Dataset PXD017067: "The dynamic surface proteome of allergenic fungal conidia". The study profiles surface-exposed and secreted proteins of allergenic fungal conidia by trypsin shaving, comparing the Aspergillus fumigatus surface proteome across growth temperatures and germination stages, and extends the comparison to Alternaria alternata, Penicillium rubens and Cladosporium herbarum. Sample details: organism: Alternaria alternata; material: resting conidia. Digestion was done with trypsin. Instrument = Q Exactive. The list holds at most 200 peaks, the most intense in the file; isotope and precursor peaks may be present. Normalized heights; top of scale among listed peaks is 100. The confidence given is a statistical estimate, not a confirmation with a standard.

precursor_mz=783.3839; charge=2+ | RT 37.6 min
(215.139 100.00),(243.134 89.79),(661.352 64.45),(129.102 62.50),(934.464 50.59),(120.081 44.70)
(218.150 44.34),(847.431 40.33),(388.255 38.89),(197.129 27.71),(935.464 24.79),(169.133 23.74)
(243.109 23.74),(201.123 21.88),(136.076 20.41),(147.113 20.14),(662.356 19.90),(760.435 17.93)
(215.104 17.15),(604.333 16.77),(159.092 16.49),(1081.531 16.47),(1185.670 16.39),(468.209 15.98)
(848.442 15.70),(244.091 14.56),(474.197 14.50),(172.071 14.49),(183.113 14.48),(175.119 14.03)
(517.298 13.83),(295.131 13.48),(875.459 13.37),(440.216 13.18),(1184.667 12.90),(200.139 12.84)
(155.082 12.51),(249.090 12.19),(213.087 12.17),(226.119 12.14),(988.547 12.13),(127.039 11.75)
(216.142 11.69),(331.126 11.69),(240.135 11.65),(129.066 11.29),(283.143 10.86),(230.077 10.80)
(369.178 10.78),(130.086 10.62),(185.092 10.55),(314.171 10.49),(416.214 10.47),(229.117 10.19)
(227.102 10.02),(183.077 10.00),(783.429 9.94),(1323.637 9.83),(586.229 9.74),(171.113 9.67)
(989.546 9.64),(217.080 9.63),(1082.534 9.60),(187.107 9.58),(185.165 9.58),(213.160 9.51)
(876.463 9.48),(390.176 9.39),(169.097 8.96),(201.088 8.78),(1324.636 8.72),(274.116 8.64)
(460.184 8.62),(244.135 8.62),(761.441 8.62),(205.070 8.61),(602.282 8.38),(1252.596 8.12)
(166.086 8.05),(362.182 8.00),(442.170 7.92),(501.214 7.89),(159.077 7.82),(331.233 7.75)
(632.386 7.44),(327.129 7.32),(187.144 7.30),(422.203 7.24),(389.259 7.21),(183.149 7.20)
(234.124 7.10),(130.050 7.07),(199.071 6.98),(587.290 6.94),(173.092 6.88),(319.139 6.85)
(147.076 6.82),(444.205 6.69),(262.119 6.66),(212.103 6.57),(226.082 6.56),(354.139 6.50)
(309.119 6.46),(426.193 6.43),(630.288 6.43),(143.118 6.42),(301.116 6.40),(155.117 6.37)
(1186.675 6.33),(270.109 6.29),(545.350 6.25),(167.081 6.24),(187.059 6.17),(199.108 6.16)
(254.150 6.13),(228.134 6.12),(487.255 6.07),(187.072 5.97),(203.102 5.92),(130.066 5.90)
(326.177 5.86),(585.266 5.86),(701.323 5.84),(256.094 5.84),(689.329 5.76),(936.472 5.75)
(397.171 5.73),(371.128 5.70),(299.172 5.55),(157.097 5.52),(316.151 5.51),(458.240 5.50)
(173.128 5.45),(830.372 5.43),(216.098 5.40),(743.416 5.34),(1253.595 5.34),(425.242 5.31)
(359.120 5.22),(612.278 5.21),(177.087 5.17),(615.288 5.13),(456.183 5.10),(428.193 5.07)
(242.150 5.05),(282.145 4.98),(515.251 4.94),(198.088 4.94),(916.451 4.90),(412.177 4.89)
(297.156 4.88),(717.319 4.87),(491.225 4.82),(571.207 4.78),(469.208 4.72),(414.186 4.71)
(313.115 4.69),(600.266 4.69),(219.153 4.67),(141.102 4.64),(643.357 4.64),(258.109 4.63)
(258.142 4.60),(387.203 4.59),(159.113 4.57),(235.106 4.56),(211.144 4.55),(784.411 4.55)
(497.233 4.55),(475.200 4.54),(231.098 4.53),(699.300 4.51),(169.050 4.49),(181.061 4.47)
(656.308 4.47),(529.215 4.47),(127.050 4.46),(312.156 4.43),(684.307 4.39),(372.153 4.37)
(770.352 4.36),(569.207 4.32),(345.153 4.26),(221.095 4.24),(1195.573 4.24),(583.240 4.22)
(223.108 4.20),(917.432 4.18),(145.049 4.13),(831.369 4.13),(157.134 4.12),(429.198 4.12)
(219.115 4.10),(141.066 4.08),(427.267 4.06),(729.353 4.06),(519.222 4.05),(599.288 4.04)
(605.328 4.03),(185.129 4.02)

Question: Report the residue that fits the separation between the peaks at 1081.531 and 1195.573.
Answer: The match is asparagine (N): gap 114.042, residue mass 114.043.

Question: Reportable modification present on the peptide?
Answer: No, there is none to report.

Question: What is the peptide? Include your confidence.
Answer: LEAGNFSWGSEGIAK [99%]

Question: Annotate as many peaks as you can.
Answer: 147.11 y1, 218.15 y2, 331.23 y3, 388.26 y4, 517.30 y5, 604.33 y6, 661.35 y7, 847.43 y8, 934.46 y9, 1081.53 y10, 1195.57 y11, 1252.60 y12, 1323.64 y13, 243.13 b2, 314.17 b3, 129.10 y1-H2O, 130.09 y1-NH3, 200.14 y2-H2O, 201.12 y2-NH3, 916.45 y9-H2O, 917.43 y9-NH3, 468.21 b5-NH3, 701.32 b7-H2O, 215.14 a2, 129.07 int. AG, 143.12 int. GI-CO, 157.13 int. IA-CO, 159.08 int. EG-CO, 171.11 int. GI, 172.07 int. GN, 173.09 int. EA-CO, 183.08 int. EA-H2O, 185.13 int. IA, 187.07 int. EG, 199.07 int. SE-H2O, 201.09 int. EA, 217.08 int. SE, 234.12 int. NF-CO, 235.11 int. FS, 242.15 int. GIA, 243.11 int. AGN, 258.11 int. EAG, 262.12 int. NF, 274.12 int. SW, 319.14 int. GNF, 331.13 int. GSEG, 372.15 int. EAGN, 390.18 int. AGNF, 460.18 int. WGSE, 120.08 immonium F, 159.09 immonium W, 216.14 a2 13C, 219.15 y2 13C, 244.14 b2 13C, 389.26 y4 13C, 662.36 y7 13C, 848.44 y8 13C, 935.46 y9 13C, 936.47 y9 13C2, 1082.53 y10 13C, 1253.60 y12 13C, 1324.64 y13 13C

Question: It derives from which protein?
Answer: 40S ribosomal protein S8 (AA0117_g7983, A0A177E1U9, Alternaria alternata), residues 60 to 74.

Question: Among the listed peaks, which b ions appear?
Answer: b2 and b3.

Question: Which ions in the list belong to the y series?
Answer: y1, y2, y3, y4, y5, y6, y7, y8, y9, y10, y11, y12 and y13.